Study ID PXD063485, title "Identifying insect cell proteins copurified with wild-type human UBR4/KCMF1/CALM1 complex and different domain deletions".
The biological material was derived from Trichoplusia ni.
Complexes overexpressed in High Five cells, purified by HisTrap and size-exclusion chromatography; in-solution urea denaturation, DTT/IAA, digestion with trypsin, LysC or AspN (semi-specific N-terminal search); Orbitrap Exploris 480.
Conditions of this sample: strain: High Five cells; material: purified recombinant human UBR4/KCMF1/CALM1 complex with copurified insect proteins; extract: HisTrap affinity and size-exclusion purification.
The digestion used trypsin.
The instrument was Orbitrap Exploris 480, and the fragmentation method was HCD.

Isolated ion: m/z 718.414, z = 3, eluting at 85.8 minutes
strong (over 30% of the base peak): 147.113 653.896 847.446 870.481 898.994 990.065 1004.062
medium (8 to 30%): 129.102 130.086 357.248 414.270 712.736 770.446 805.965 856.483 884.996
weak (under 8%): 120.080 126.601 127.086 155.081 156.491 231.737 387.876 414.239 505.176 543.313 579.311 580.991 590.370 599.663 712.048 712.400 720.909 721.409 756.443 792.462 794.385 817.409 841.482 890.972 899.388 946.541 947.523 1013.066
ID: PFARFVEPGRVALVAEGPLK (confidence 0.99)
Modified residues: none; Monoisotopic mass: 2152.2157 Da; Share of listed intensity explained: 76%; Bonds covered: 10 of 19; Source protein: Large ribosomal subunit protein eL14 (LOC113496656, A0A7E5VUD1)
Ion assignments: [(120.080, "immonium F"), (127.086, "PG-CO internal"), (129.102, "y1-H2O"), (130.086, "y1-NH3"), (147.113, "y1"), (155.081, "PG internal"), (357.248, "y3"), (414.270, "y4"), (543.313, "y5"), (579.311, "b10++"), (653.896, "y13++"), (712.736, "parent-NH3+++"), (720.909, "b13++"), (721.409, "b13++ 13C"), (770.446, "b14++"), (805.965, "b15++"), (841.482, "y16++"), (847.446, "b7"), (870.481, "b16++"), (898.994, "b17++"), (946.541, "y18-NH3++"), (947.523, "b18++"), (1004.062, "b19++")]